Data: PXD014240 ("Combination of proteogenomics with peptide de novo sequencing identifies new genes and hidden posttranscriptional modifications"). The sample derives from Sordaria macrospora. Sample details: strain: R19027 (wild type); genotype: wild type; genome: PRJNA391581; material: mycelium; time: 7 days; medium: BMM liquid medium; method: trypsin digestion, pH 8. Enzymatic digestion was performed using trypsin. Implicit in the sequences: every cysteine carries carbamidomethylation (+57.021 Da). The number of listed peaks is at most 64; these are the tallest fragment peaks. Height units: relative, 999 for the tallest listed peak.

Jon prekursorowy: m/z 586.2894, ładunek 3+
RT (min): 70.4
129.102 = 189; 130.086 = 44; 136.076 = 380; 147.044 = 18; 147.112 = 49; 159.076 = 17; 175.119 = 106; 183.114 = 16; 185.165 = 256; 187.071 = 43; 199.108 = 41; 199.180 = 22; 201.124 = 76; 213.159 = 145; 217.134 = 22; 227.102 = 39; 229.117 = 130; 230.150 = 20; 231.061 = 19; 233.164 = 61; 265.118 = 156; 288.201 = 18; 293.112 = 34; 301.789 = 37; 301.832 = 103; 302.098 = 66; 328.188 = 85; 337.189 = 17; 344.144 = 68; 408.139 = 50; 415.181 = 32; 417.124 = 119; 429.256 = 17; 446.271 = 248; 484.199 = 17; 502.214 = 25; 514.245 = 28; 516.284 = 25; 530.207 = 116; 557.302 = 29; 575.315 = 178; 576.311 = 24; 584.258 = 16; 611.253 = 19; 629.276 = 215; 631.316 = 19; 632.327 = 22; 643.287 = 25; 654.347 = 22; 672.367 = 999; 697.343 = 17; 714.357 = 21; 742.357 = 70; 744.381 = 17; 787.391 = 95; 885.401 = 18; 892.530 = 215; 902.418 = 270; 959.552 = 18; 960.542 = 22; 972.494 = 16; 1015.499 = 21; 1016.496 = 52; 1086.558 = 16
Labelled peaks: 175.119 (y1); 288.201 (y2); 446.271 (y4); 575.315 (y5); 672.367 (y6); 787.391 (y7); 902.418 (y8); 1015.499 (y9); 213.159 (b2); 328.188 (b3); 514.245 (b5); 629.276 (b6); 742.357 (b7); 557.302 (y5-H2O); 654.347 (y6-H2O); 885.401 (y8-NH3); 185.165 (a2); 159.076 (int. GT); 187.071 (int. DA); 199.108 (int. PE-CO); 201.124 (int. ID-CO); 227.102 (int. PE); 229.117 (int. ID); 231.061 (int. DD); 302.098 (int. DAD); 344.144 (int. DDL); 415.181 (int. IDAD); 417.124 (int. DADD)
Ranked matches:
* VIDADDLLDDPEGTLR (prob. 0.99)
PTMs: none; Molecular formula: C74H121N19O30; Calculated monoisotopic mass: 1755.8527 Da; Precursor mass error: -3.6 ppm; Share of listed intensity explained: 64%; From protein: P-loop containing nucleoside triphosphate hydrolase protein (SMACR_08099, A0A8S8ZKT5); Location: 248-263; Organism: Sordaria macrospora